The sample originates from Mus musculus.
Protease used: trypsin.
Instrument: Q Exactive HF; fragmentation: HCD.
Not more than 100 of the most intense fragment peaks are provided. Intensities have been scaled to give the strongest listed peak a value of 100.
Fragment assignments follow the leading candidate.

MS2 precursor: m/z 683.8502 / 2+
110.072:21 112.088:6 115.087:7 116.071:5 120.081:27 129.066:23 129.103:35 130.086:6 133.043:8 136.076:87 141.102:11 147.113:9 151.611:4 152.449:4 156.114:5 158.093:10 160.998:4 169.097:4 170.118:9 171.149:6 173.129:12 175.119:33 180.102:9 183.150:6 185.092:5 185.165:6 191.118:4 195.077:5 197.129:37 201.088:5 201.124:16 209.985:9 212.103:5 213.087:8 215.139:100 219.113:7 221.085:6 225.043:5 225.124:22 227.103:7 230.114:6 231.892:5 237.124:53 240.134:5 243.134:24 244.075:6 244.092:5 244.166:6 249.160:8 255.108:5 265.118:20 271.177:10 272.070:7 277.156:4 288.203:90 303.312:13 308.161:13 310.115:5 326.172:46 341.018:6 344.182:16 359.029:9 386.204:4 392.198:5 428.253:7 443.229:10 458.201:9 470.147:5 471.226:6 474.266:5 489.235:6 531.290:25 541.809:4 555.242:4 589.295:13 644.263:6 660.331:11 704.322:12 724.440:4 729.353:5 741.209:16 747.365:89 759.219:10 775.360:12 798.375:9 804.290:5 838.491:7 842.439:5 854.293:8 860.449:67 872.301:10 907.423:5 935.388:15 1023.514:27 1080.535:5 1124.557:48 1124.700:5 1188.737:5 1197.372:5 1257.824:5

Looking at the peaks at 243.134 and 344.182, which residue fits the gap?
Observed difference: 101.048. Matching residue: threonine (T). Residue mass: 101.048.

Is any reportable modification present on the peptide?
No, nothing to report.

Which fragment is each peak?
112.088: imm. R-17, 136.076: imm. Y, 158.093: y1-17, 173.129: int LS-28, 175.119: y1, 201.124: int LS, 215.139: a2, 225.124: b2-18, 237.124: int TY-28, 243.134: b2, 244.092: int QD, 249.160: int YL-28, 265.118: int TY, 271.177: y2-17, 277.156: int YL, 288.203: y2, 326.172: b3-18, 344.182: b3, 386.204: y3-17, 489.235: b4-18, 531.290: y4, 660.331: y5, 729.353: y6-18, 747.365: y6, 842.439: y7-18, 860.449: y7, 1023.514: y8, 1124.557: y9

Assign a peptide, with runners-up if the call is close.
EITYLSEQDLR
Assignment confidence: high, 99%

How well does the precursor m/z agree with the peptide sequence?
theoretical_mz=683.8461; error=+6.0 ppm.

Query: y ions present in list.
y1, y2, y4, y5, y6, y7, y8 and y9.

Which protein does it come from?
Chitinase-like protein 4 (Chil4, Q91Z98), residues 65 to 75.

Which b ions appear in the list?
b2 and b3.